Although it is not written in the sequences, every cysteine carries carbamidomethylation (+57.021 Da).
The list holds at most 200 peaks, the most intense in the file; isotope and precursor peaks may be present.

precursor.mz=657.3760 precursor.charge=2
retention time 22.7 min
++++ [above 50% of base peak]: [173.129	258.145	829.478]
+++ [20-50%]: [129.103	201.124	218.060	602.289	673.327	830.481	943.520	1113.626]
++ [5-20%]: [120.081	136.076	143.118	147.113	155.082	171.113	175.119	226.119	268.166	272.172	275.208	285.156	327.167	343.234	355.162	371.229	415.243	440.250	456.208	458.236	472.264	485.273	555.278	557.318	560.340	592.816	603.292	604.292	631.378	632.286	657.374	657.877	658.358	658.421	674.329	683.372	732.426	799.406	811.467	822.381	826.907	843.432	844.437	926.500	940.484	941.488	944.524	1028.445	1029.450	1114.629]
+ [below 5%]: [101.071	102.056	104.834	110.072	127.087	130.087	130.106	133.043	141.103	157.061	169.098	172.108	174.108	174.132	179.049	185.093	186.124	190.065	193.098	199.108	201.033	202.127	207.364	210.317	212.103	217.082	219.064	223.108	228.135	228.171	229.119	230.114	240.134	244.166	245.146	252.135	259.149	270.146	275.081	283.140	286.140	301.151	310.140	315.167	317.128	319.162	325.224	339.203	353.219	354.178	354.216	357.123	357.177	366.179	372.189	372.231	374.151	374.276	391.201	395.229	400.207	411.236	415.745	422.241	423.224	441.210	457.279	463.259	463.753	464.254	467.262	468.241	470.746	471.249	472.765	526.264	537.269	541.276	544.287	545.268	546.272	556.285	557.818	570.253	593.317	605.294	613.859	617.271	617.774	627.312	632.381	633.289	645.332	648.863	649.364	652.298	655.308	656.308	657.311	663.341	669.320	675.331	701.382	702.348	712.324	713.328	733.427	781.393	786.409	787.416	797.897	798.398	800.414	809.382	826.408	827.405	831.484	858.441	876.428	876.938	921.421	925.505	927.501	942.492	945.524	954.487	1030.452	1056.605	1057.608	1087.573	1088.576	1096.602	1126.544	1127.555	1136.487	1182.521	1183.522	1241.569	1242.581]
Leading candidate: SLGLNPTAGEVKK
ID confidence: very strong, 99%
Calculated mass: 1312.7351 Da
Bonds covered: 11 of 12
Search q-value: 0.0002
From protein: Myosin-2 essential light chain-like (LOC116297489, A0A6P8I212)
Observed mass: 1312.737 Da
Labelled peaks: y1 +K at 147.113, y2 +K at 275.208, y3 +V at 374.276, y5 +GE at 560.340, y6 +A at 631.378, y7 +T at 732.426, y8 +P at 829.478, y8^2 at 415.243, y9 +N at 943.520, y9^2 at 472.264, y10 +L at 1056.605, y11 +G at 1113.626, y11^2 at 557.318, y12^2 +L at 613.859, b2 +SL at 201.124, b3 +G at 258.145, b4 +L at 371.229, b5 +N at 485.273, b7 +PT at 683.372, y1-H2O at 129.103, y1-NH3 at 130.087, y8-H2O at 811.467, y9-H2O at 925.505, y9-NH3 at 926.500, y9-H2O^2 at 463.259, y9-NH3^2 at 463.753, y11-NH3 at 1096.602, b3-H2O at 240.134, b4-H2O at 353.219, b5-H2O at 467.262, b5-NH3 at 468.241, a2 at 173.129, a4 at 343.234, a5 at 457.279, precursor-NH3^2 at 648.863, precursor^2 at 657.374, int(LG-CO) at 143.118, int(LG) at 171.113, int(PT) at 199.108, int(NP) at 212.103, int(LN) at 228.135, int(VK) at 228.171, int(EV) at 229.119, int(TAG) at 230.114, int(PTA-H2O) at 252.135, int(PTA) at 270.146, int(GLN) at 285.156, int(GEV) at 286.140, int(PTAG) at 327.167, int(AGEV) at 357.177, int(PTAGE) at 456.208, int(PTAGEV) at 555.278, Imm-E at 102.056, y1-H2O M+1 at 130.106, a2 M+1 at 174.132, b2 M+1 at 202.127, b3 M+1 at 259.149, b4 M+1 at 372.231, y8^2 M+1 at 415.745, y9-NH3^2 M+1 at 464.254, y9^2 M+1 at 472.765, int(PTAGEV) M+1 at 556.285, y11^2 M+1 at 557.818, y6 M+1 at 632.381, precursor-NH3^2 M+1 at 649.364, precursor^2 M+1 at 657.877, y7 M+1 at 733.427, y8 M+1 at 830.481, y8 M+2 at 831.484, y9-NH3 M+1 at 927.501, y9 M+1 at 944.524, y9 M+2 at 945.524, y10 M+1 at 1057.608, y11 M+1 at 1114.629
Further peaks fit a co-eluting peptide: GCVGPAGKDGEPGLAGSPGER, charge 3, m/z 656.65; its peaks: y1 at 175.119, b2 at 218.060, b3 at 317.128, b4 at 374.151, y4 at 458.236, y5 at 545.268, y6 at 602.289, y7 at 673.327, y8 at 786.409, y9 at 843.432, y10 at 940.484, b11 at 1028.445, y12 at 1126.544, b13 at 1182.521, y13 at 1241.569

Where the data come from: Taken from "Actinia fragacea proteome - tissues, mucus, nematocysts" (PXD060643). In terms of species, the sample is from Actinia fragacea. Conditions of this sample: extract: SDT buffer protein extract, trypsin digest. Enzyme: trypsin. Spectra were acquired by HCD fragmentation; the instrument was Q Exactive HF.